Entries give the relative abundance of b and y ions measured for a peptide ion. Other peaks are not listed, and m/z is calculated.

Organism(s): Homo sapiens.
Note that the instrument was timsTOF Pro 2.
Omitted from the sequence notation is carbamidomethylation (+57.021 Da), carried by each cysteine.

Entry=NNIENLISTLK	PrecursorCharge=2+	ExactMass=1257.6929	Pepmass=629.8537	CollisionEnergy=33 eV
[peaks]
    229.093   0.40 (b2)
    260.197   0.13 (y2)
    342.177   0.33 (b3)
    361.245   0.20 (y3)
    448.277   0.59 (y4)
    471.220   0.20 (b4)
    561.361   0.25 (y5)
    585.263   0.36 (b5)
    674.445   0.36 (y6)
    698.347   0.25 (b6)
    788.488   1.00 (y7)
    917.530   0.68 (y8)
    1030.614   0.27 (y9)
    1112.595   0.10 (b10)
    1144.657   0.28 (y10)
END

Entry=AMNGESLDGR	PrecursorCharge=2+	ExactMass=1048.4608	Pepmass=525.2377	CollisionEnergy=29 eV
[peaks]
    232.140   0.07 (y2)
    317.128   0.05 (b3)
    347.167   0.08 (y3)
    374.149   0.03 (b4)
    460.251   0.16 (y4)
    503.192   0.06 (b5)
    547.283   0.41 (y5)
    676.326   0.35 (y6)
    733.348   0.58 (y7)
    818.335   0.01 (b8)
    847.390   1.00 (y8)
    978.431   0.09 (y9)
END

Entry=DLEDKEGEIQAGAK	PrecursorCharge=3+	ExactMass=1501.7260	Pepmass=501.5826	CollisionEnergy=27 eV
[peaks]
    229.118   0.21 (b2)
    275.171   0.13 (y3)
    346.208   0.16 (y4)
    474.267   0.13 (y5)
    515.780   0.33 (y10^2+)
    573.293   0.18 (y11^2+)
    587.351   0.17 (y6)
    637.815   1.00 (y12^2+)
    694.357   0.16 (y13^2+)
    716.394   0.11 (y7)
    730.325   0.10 (b6)
    773.415   0.21 (y8)
    787.347   0.09 (b7)
    902.458   0.26 (y9)
    916.389   0.13 (b8)
    1029.474   0.05 (b9)
    1030.553   0.10 (y10)
END

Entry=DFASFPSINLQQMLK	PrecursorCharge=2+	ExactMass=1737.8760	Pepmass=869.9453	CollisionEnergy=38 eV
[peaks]
    263.103   0.64 (b2)
    334.140   0.66 (b3)
    391.237   0.50 (y3)
    421.172   0.94 (b4)
    519.296   0.54 (y4)
    568.240   0.58 (b5)
    647.354   0.27 (y5)
    665.293   0.28 (b6)
    752.325   0.77 (b7)
    760.439   0.49 (y6)
    865.409   0.48 (b8)
    874.482   1.00 (y7)
    987.566   0.23 (y8)
    1074.598   0.56 (y9)
    1092.536   0.52 (b10)
    1171.650   0.56 (y10)
    1318.719   0.61 (y11)
    1479.694   0.11 (b13)
END

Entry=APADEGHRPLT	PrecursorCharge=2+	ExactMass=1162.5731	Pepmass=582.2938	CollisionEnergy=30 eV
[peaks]
    240.134   1.00 (b3)
    330.202   0.54 (y3)
    355.161   0.57 (b4)
    484.204   0.57 (b5)
    486.303   0.31 (y4)
    541.225   0.37 (b6)
    623.362   0.60 (y5)
    680.384   0.16 (y6)
    809.426   0.09 (y7)
    834.385   0.76 (b8)
    924.453   0.40 (y8)
    995.490   0.47 (y9)
END

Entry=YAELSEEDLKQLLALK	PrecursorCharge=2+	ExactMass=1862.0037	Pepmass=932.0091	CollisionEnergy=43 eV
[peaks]
    260.197   0.60 (y2)
    331.234   0.39 (y3)
    364.150   1.00 (b3)
    444.318   0.78 (y4)
    477.234   0.98 (b4)
    557.402   0.43 (y5)
    564.266   0.80 (b5)
    685.461   0.43 (y6)
    693.309   0.11 (b6)
    813.556   0.30 (y7)
    822.352   0.91 (b7)
    926.640   0.51 (y8)
    937.379   0.56 (b8)
    1041.667   0.39 (y9)
    1050.463   0.75 (b9)
    1170.709   0.34 (y10)
    1306.616   0.33 (b11)
    1386.784   0.55 (y12)
END

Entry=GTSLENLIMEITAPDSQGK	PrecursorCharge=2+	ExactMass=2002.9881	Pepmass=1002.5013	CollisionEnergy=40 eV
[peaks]
    419.225   0.08 (y4)
    488.235   0.54 (b5)
    602.278   0.47 (b6)
    631.305   0.93 (y6)
    702.342   0.61 (y7)
    715.362   1.00 (b7)
    803.389   0.64 (y8)
    828.446   0.14 (b8)
    916.473   0.37 (y9)
    959.487   0.23 (b9)
    1045.516   0.22 (y10)
    1088.529   0.24 (b10)
    1176.557   0.68 (y11)
    1201.613   0.24 (b11)
    1289.641   0.16 (y12)
    1302.661   0.22 (b12)
    1373.698   0.29 (b13)
    1402.725   0.20 (y13)
    1516.768   0.14 (y14)
END

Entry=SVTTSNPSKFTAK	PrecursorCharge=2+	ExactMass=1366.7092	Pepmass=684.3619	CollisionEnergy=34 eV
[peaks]
    288.155   0.64 (b3)
    319.198   0.37 (y3)
    389.203   0.26 (b4)
    466.266   0.83 (y4)
    590.278   0.35 (b6)
    594.361   0.59 (y5)
    681.393   0.35 (y6)
    774.363   0.29 (b8)
    778.446   1.00 (y7)
    892.489   0.56 (y8)
    902.458   0.40 (b9)
    979.521   0.68 (y9)
    1049.526   0.44 (b10)
    1080.568   0.27 (y10)
    1150.574   0.34 (b11)
    1181.616   0.41 (y11)
    1221.611   0.24 (b12)
END

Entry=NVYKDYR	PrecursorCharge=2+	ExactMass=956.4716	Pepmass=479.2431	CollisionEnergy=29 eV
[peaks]
    338.182   0.35 (y2)
    453.209   0.27 (y3)
    581.304   0.36 (y4)
    620.304   0.12 (b5)
    744.367   1.00 (y5)
    783.367   0.04 (b6)
    843.436   0.12 (y6)
END

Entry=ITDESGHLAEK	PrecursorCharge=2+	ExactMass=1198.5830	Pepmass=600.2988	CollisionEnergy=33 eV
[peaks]
    276.155   0.38 (y2)
    330.166   0.51 (b3)
    347.193   0.31 (y3)
    459.209   0.27 (b4)
    460.277   0.10 (y4)
    597.336   0.23 (y5)
    654.357   0.22 (y6)
    740.321   0.34 (b7)
    741.389   0.54 (y7)
    853.405   0.42 (b8)
    870.432   0.36 (y8)
    924.442   0.23 (b9)
    985.458   1.00 (y9)
    1053.485   0.25 (b10)
    1086.506   0.49 (y10)
END

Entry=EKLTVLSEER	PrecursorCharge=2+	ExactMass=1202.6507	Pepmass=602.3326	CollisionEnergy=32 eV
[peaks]
    258.145   0.13 (b2)
    304.162   0.16 (y2)
    371.229   0.30 (b3)
    433.204   0.19 (y3)
    472.277   0.26 (b4)
    520.236   0.46 (y4)
    571.345   0.26 (b5)
    633.320   0.74 (y5)
    684.429   0.16 (b6)
    732.389   0.18 (y6)
    771.461   0.24 (b7)
    833.436   1.00 (y7)
    900.504   0.09 (b8)
    946.520   0.91 (y8)
    1029.546   0.06 (b9)
    1074.615   0.14 (y9)
END